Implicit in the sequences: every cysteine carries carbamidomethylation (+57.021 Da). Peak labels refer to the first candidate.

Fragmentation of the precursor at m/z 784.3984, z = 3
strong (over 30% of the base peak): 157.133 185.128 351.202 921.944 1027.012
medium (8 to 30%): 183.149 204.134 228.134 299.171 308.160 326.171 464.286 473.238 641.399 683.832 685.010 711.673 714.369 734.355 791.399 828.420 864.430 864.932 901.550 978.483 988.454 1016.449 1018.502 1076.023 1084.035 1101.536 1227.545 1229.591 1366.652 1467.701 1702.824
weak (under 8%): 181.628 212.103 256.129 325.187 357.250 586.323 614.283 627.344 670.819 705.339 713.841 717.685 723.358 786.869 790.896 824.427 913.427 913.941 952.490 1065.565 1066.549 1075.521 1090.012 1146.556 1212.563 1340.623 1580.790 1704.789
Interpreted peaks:
y17++ 1027.01
a2+ 157.13
y3+ 351.20
y15++ 921.94
b2+ 185.13
y18++ 1084.04
b3+ 299.17
y8+ 988.45
y14++ iso1 864.93
y9+ 1101.54
y2+ 204.13
y16++ 978.48
y11+ 1366.65
y17+++ 685.01
y12+ 1467.70
y14++ 864.43
y10+ 1229.59
y4+ 464.29
PID internal 326.17
y12++ 734.36
PIDF internal 473.24
LN internal 228.13
y17-NH3++ 1018.50
y11++ 683.83
y13++ iso1 791.40
y7+ 828.42
y18-NH3++ iso1 1076.02
LNP internal 325.19
y13++ 790.90
y5+ 627.34
y15-NH3++ 913.43
y18-NH3++ 1075.52
PIDFI internal 586.32
y13+ 1580.79
NP internal 212.10
y10-NH3+ 1212.56
Peptide: ALNPIDFITHQLCNSYIFGK [99%]
PTMs: only the fixed ones
Theoretical neutral mass: 2350.1780 Da
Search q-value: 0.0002
From protein: Protein YIM1 (YIM1, P28625)
Position in protein: 46-65
Precursor neutral mass: 2350.173 Da
Specificity: one end was not made by the enzyme
Residues whose order the peaks leave open: A1-L2, N14-S15, G19-K20

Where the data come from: Source species: Saccharomyces cerevisiae. The sample: strain: BY4741; material: isolated vacuoles; genotype: vps35 deletion; time: stationary phase. Protein cleavage by trypsin. Which instrument and fragmentation? Orbitrap Eclipse and HCD.